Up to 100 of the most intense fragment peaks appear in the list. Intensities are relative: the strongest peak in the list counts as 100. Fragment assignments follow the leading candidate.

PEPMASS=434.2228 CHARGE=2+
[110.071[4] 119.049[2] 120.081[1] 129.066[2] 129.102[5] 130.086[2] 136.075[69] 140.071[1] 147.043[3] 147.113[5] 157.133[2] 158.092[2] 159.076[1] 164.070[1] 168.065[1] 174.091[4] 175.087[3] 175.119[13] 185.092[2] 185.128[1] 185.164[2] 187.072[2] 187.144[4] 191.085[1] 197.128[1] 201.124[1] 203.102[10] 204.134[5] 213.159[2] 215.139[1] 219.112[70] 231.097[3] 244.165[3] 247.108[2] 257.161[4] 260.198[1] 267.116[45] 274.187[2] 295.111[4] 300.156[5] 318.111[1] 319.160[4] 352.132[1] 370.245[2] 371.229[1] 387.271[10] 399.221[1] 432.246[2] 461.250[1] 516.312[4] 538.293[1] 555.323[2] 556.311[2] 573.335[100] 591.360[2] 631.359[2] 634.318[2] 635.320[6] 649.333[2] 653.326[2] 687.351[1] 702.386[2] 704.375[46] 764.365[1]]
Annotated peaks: [(175.119, "y1"), (274.187, "y2"), (387.271, "y3"), (516.312, "y4"), (573.335, "y5"), (704.375, "y6"), (295.111, "b2"), (352.132, "b3"), (158.092, "y1-NH3"), (257.161, "y2-NH3"), (370.245, "y3-NH3"), (555.323, "y5-H2O"), (556.311, "y5-NH3"), (687.351, "y6-NH3"), (267.116, "a2"), (159.076, "internal GE-CO"), (185.164, "internal LV-CO"), (187.072, "internal GE"), (213.159, "internal LV"), (300.156, "internal GEL"), (318.111, "internal MGE"), (399.221, "internal GELV"), (136.075, "Y immonium")]
Peptide: YMGELVR
Estimated confidence: near certain
Mods: none
Error: -1.1 ppm
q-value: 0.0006
Stretches of unproven order: none

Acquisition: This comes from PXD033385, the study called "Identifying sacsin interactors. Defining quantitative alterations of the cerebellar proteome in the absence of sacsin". Organisms in this study: Homo sapiens and Mus musculus. Experimental condition: strain: C57BL/6; material: cerebellum; genotype: Sacs knockout; extract: whole tissue lysate (8 M urea); method: Orbitrap Exploris 480. The peptides result from digestion with trypsin. Acquired with HCD fragmentation.